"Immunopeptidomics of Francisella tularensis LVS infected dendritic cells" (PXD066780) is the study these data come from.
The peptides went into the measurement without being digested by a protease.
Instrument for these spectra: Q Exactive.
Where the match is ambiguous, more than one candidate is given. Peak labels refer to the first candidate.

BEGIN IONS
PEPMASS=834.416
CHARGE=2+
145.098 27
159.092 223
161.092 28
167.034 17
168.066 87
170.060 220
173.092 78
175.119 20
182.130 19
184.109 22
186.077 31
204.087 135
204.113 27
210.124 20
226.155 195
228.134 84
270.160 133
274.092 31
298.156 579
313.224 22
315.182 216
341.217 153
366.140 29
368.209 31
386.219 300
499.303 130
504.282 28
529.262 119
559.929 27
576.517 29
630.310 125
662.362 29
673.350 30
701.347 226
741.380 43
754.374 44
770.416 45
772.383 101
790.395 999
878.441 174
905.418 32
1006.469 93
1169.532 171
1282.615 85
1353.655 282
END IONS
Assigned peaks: y2 161.092; y8 790.395; y9 905.418; y10 1006.469; y11 1169.532; y12 1282.615; y13 1353.655; y14++ 741.380; b2 315.182; b3 386.219; b4 499.303; b5 662.362; b7 878.441; b13++ 754.374; y8-H2O 772.383; b2-NH3 298.156; b3-H2O 368.209; int TA-CO 145.098; int TA 173.092; int PK 226.155; int KAL 313.224; int PKSSE 529.262; int PKSSET 630.310; imm. W 159.092
Match: WKALYTDPKSSETAA, probability 0.99
Modified residues: none
Elemental formula: C75H114N18O25
Calculated monoisotopic mass: 1666.8203 Da
Share of listed intensity explained: 75%
Cleavages seen: 8 of 14
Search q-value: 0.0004
Protein match: Retinoid-inducible serine carboxypeptidase (Scpep1, Q920A5)
Location: 399-413
Species: Mus musculus